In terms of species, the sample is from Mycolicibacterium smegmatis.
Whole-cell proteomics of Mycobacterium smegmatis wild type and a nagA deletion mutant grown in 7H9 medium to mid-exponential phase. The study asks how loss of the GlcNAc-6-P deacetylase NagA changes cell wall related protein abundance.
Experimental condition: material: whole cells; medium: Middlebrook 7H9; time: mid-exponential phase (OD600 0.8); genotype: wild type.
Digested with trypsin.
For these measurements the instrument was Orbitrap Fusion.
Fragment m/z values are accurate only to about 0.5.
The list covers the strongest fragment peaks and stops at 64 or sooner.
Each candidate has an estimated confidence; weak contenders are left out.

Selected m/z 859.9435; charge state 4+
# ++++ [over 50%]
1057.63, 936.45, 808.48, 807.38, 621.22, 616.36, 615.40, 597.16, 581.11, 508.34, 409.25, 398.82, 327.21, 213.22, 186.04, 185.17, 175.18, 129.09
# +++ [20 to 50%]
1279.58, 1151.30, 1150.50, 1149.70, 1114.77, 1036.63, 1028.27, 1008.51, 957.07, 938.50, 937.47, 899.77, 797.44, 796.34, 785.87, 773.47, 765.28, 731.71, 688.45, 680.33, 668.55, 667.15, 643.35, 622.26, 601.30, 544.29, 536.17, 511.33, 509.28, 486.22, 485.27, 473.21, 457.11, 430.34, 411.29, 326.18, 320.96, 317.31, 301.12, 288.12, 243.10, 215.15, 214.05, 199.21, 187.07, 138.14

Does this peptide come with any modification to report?
Negative.

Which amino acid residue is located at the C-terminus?
Arginine, i.e. R.

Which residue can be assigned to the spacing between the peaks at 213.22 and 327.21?
Peak-to-peak difference 113.99; matches asparagine (N), residue mass 114.04.

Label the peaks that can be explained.
175.18 (y1); 185.17 (a2); 213.22 (b2); 327.21 (b3); 409.25 (y3); 508.34 (y4); 509.28 (y4 isotope); 807.38 (y7); 936.45 (y8); 937.47 (y8 isotope); 1057.63 (y18++); 1149.70 (y20++); 1150.50 (y10); 1279.58 (y11)

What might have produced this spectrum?
LVNWSPVLETAISDLEVKYEDVEGELVSFR, very strong

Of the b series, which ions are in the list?
b2 and b3.

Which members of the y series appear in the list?
y1, y3, y4, y7, y8, y10, y11, y18 and y20.

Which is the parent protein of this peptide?
Valine--tRNA ligase (valS, I7G5N8), residues 182 to 211.